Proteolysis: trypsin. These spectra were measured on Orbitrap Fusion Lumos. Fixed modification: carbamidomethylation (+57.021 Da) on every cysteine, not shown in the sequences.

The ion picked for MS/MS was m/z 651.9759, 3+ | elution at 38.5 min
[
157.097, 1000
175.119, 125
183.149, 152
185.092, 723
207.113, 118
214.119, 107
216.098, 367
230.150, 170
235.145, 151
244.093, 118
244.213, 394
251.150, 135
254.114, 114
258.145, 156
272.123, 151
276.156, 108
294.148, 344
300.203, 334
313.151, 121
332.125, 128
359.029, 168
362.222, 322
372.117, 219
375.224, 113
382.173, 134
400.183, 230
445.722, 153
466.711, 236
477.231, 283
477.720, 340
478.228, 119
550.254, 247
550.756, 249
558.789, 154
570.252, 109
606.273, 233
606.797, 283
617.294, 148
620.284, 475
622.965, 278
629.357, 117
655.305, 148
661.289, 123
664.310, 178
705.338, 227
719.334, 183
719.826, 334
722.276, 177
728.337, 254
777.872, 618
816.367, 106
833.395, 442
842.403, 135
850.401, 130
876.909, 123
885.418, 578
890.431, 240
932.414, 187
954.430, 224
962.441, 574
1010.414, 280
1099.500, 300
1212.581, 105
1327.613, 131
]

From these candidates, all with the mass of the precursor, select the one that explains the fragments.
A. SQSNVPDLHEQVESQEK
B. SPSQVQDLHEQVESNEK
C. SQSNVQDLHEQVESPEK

Answer: B

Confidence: almost certain, 99%
Assignments:
157.097 a(2)
185.092 b(2)
777.872 y(13)++
885.418 y(15)++
962.441 y(8)
833.395 y(7)
216.098 SQ internal
719.826 y(12)-NH3++
1099.500 y(9)
606.797 y(10)++
477.231 y(4)
622.965 y(16)+++
728.337 y(12)++
550.756 y(9)++ isotope
550.254 y(9)++
606.273 y(5)
400.183 b(4)
705.338 y(6)
719.334 y(12)-H2O++
664.310 y(11)++
258.145 y(2)-H2O
272.123 b(3)
655.305 y(11)-H2O++
251.150 LH internal
382.173 b(4)-H2O
1327.613 y(11)
876.909 y(15)-NH3++
313.151 PSQ internal
244.093 QD internal
254.114 b(3)-H2O
276.156 y(2)
816.367 y(7)-NH3
1212.581 y(10)